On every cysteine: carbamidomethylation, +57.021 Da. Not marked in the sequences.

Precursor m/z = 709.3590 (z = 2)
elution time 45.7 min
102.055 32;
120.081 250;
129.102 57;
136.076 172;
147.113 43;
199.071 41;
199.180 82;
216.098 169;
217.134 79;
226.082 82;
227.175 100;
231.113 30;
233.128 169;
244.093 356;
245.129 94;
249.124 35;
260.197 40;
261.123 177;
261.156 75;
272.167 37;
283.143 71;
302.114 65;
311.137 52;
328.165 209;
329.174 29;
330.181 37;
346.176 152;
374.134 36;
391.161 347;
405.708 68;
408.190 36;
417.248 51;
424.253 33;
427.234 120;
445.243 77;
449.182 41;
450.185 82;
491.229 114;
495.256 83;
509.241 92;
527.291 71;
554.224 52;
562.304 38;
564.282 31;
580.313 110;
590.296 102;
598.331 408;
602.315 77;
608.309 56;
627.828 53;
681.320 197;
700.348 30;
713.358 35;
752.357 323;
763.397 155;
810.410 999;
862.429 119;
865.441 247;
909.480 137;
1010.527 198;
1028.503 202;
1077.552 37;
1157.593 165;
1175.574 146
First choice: YPFTVPDAPSAPR - almost certain
Matched intensity: 52%
Bond coverage: 8 of 12
Source protein: non-specific serine/threonine protein kinase (PSYICH_LOCUS4557, A0A9P0CR31)
Species: Psylliodes chrysocephalus
Observed mass: 1416.703 Da
Order not fixed by the main ion series: P9-R13
Matched peaks: y8 at 810.410; y6 at 598.331; F immonium at 120.081; int. PFT-H2O at 328.165; y10 at 1010.527; b2 at 261.123; Y immonium at 136.076; a2 at 233.128; y11 at 1157.593; int. PFT at 346.176; y9 at 909.480; b4-H2O at 491.229; a5 at 580.313; b5-H2O at 590.296; int. PF at 245.129; b4 at 509.241; int. PF-CO at 217.134; int. PFTV at 445.243; y5 at 527.291; y8++ at 405.708; b5 at 608.309; y12++ at 627.828; b3 at 408.190; int. FT at 249.124; y7 at 713.358; int. FT-H2O at 231.113; parent-H2O++ at 700.348
Probable second peptide in the scan: NEFYIAGESFGGK, charge 2, m/z 709.83; its peaks: y1 at 147.113; b2 at 244.093; y3 at 261.156; b3 at 391.161; y5 at 495.256; b4 at 554.224; y7 at 681.320; y8 at 752.357; y9 at 865.441; y10 at 1028.503; y11 at 1175.574

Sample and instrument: Sample organism: Psylliodes chrysocephalus. The peptides come from proteins digested with trypsin. Measured on Q Exactive (HCD).